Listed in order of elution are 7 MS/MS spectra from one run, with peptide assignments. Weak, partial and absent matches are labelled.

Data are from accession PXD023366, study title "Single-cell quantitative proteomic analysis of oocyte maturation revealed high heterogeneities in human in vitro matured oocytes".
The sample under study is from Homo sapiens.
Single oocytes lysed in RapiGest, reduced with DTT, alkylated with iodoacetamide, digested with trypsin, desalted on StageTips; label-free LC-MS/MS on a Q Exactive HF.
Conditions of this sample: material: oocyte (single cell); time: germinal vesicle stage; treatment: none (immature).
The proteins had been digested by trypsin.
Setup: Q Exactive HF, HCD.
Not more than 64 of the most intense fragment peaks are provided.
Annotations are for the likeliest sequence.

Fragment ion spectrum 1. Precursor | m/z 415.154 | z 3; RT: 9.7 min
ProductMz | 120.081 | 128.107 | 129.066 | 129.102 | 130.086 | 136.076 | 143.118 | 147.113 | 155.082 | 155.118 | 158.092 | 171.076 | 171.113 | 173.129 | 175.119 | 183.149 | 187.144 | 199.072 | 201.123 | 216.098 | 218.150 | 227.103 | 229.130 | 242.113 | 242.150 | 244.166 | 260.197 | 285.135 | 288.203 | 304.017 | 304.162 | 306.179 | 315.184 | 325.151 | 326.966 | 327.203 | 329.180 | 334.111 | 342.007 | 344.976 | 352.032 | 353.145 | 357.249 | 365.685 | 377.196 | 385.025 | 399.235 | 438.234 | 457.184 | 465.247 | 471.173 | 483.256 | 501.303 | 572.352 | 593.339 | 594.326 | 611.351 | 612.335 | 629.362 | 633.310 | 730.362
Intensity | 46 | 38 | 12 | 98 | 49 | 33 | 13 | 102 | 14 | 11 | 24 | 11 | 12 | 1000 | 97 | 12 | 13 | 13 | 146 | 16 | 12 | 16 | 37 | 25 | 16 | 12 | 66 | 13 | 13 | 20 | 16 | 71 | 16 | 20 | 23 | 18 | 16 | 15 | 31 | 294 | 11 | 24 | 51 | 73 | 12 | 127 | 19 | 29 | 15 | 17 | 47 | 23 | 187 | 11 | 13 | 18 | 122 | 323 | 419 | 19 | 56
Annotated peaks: imm F = 120.081, y1-NH3 = 158.092, y1 = 175.119, b2 = 285.135, y3 = 377.196, b4 = 457.184
Proposed peptide: HFGDEDQAMR, carrying a calcium ion in place of two protons (+37.947 Da) at an undetermined site
Confidence in the match: 30%
Other candidates: n/a

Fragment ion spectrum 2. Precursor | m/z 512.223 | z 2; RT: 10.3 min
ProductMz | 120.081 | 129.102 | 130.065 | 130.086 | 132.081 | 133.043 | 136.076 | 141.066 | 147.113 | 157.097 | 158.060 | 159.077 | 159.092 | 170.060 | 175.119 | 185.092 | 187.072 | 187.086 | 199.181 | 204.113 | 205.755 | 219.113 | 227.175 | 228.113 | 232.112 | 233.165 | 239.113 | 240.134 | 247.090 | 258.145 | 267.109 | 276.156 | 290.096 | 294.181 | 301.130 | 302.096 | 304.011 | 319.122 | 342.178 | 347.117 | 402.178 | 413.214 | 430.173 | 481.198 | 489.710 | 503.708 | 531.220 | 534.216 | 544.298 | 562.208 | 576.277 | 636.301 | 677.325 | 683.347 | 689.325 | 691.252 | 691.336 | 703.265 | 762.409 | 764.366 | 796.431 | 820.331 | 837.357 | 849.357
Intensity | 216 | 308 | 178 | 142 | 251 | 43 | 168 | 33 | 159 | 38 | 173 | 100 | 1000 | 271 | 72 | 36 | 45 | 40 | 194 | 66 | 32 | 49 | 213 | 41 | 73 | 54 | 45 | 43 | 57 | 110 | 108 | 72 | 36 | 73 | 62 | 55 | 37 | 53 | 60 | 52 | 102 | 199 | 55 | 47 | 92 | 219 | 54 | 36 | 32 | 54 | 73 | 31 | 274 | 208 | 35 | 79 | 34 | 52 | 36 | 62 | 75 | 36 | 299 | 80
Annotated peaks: y1-H2O = 129.102, y1-NH3 = 130.086, imm C(cam) = 133.043, imm Y = 136.076, y1 = 147.113, imm W = 159.092, int HE-CO = 239.113, y2-H2O = 258.145, int HE = 267.109, y2 = 276.156, int YH = 301.130, a2 = 319.122, b2 = 347.117, int TYH = 402.178, y3 = 413.214, int YHE = 430.173, parent-NH3 2+ = 503.708, int TYHE = 531.220, int C[Carbamidomethyl]TYH = 562.208, y4 = 576.277, y5 = 677.325, y6-NH3 = 820.331, y6 = 837.357
Proposed peptide: WC[Carbamidomethyl]TYHEK
Confidence in the match: 99%
Other candidates: n/a
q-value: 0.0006; Protein match: Aldo-keto reductase family 1 member B1 (AKR1B1, P15121)

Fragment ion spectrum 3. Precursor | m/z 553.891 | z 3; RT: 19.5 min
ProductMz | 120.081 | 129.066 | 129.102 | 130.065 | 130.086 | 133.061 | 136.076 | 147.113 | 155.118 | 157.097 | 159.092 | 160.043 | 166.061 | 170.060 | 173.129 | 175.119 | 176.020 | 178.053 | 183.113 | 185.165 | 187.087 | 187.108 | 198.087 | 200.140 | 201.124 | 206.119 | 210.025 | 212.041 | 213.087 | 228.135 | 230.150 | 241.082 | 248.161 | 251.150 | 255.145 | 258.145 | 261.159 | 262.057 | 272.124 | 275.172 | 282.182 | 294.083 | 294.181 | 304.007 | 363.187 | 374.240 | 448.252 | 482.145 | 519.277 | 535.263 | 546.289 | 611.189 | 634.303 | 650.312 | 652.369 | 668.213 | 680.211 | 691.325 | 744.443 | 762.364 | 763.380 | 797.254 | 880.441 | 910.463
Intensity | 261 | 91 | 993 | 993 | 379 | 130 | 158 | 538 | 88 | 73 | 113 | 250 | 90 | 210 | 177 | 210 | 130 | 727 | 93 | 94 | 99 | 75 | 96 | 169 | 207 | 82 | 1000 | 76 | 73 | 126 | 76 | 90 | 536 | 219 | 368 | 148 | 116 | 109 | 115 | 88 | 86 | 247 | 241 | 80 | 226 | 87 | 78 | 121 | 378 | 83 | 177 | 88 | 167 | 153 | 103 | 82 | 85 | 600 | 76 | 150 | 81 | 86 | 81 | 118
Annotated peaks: y1-H2O = 129.102, y1-NH3 = 130.086, y1 = 147.113, a2 = 173.129, b2-H2O = 183.113, b2 = 201.124, y2-H2O = 230.150, y2 = 248.161, int EAA = 272.124, b3-H2O = 282.182, y3 = 363.187, b4 = 482.145, y5 = 519.277, b5 = 611.189, y6 = 634.303, b6-H2O = 680.211, y7 = 691.325, y8 = 762.364
Proposed peptide: LSVEESEAAGDGVDTK plus an iron(III) ion in place of three protons (+52.911 Da), site not determined
Confidence in the match: 90%
Other candidates: n/a
Protein match: Nuclear autoantigenic sperm protein (NASP, P49321)

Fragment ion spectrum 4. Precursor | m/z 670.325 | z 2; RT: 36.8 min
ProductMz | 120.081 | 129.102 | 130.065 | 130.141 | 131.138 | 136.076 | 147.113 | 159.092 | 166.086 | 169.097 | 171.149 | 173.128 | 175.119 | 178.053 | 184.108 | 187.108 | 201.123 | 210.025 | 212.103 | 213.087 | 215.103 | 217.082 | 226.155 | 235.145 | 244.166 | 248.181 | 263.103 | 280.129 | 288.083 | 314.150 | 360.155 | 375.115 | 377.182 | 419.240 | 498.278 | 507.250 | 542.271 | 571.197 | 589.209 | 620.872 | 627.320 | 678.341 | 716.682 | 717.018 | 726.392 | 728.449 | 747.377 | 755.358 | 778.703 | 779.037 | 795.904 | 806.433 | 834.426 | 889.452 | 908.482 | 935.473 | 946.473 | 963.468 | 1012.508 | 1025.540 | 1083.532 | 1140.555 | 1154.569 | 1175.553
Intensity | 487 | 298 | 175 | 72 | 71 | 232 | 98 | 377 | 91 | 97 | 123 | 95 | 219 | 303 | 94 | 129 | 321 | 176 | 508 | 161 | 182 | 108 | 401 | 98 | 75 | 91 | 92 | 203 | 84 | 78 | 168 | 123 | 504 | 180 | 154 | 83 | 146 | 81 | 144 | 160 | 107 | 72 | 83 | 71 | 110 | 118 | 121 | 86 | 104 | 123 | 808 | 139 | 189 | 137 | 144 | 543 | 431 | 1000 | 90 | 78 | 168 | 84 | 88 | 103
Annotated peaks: imm F = 120.081, imm Y = 136.076, y1 = 166.086, int PGG = 212.103, a2 = 235.145, y2-NH3 = 263.103, y2 = 280.129, y3-NH3 = 360.155, y3 = 377.182, b3 = 419.240, b4-H2O = 498.278, a8 = 806.433, b8 = 834.426, a9 = 935.473, b9 = 963.468
Proposed peptide: YVRPGGGFEPNF
Confidence in the match: 85%
Other candidates: n/a
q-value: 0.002; Protein match: Glutathione peroxidase 1 (GPX1, P07203)

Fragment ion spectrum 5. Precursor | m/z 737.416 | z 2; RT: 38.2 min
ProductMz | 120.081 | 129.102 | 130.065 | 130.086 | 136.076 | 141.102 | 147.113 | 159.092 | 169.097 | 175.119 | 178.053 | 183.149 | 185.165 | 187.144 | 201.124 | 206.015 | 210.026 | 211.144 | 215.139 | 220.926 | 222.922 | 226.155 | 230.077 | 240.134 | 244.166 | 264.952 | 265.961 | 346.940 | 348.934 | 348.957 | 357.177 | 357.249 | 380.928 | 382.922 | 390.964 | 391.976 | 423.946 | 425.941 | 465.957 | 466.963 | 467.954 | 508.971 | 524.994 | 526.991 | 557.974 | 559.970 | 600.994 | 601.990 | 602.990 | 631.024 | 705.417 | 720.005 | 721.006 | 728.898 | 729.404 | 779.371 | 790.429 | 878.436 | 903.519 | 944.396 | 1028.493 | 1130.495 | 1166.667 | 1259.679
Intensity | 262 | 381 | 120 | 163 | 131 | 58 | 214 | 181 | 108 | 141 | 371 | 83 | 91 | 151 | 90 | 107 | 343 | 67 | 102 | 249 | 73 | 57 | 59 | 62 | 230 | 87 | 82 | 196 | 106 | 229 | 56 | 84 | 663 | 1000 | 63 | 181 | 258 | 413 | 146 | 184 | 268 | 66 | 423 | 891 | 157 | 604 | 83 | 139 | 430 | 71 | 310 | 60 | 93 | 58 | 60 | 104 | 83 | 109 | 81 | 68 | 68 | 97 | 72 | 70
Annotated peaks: no assignments
Proposed peptide: unidentified

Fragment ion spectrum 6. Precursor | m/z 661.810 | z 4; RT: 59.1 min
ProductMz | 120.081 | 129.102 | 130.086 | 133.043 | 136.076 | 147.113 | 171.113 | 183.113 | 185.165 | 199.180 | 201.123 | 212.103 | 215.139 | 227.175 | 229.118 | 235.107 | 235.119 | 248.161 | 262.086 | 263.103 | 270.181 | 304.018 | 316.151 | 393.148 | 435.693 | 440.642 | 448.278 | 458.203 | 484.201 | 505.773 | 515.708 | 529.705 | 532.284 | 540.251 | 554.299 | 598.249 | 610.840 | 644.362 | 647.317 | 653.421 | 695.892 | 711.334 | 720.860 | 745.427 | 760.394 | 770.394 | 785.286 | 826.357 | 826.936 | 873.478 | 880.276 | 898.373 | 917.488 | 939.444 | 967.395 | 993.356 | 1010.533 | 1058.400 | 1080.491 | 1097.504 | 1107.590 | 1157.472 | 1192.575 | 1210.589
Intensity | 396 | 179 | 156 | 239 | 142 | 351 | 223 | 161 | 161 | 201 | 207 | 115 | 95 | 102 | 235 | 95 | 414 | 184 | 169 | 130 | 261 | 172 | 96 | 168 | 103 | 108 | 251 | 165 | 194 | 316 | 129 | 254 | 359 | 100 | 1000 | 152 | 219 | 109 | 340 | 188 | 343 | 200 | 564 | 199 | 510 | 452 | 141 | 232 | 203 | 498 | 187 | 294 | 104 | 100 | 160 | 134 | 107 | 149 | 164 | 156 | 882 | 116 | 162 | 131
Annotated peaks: imm F = 120.081, y1-H2O = 129.102, y1-NH3 = 130.086, imm Y = 136.076, y1 = 147.113, a2 = 201.123, b2 = 229.118, y12 2+ = 720.860, y13 2+ = 770.394, y14 2+ = 826.936
Proposed peptide: LDPNGEAEILVFGRPSYQEDTIK with an iron(III) ion in place of three protons (+52.911 Da); the site is not settled
Confidence in the match: 40%
Other candidates: n/a

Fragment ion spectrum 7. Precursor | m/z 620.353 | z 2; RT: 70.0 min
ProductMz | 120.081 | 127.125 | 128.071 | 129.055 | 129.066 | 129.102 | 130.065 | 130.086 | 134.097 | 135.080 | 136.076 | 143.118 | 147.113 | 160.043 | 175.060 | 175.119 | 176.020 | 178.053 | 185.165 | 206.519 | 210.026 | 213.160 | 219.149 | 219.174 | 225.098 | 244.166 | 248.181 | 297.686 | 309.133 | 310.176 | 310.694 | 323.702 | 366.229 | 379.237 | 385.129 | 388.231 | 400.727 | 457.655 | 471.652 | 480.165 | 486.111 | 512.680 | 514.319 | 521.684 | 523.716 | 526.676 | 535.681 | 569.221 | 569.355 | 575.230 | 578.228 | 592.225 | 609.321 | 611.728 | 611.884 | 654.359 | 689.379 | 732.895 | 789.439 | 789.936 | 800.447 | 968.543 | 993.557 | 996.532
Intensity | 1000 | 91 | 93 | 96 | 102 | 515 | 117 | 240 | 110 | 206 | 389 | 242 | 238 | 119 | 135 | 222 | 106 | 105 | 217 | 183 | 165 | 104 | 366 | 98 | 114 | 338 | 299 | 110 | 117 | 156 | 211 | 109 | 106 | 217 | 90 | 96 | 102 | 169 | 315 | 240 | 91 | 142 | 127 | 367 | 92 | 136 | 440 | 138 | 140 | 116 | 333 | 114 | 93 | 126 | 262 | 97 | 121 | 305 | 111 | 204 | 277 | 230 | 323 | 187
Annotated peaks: no assignments
Proposed peptide: unidentified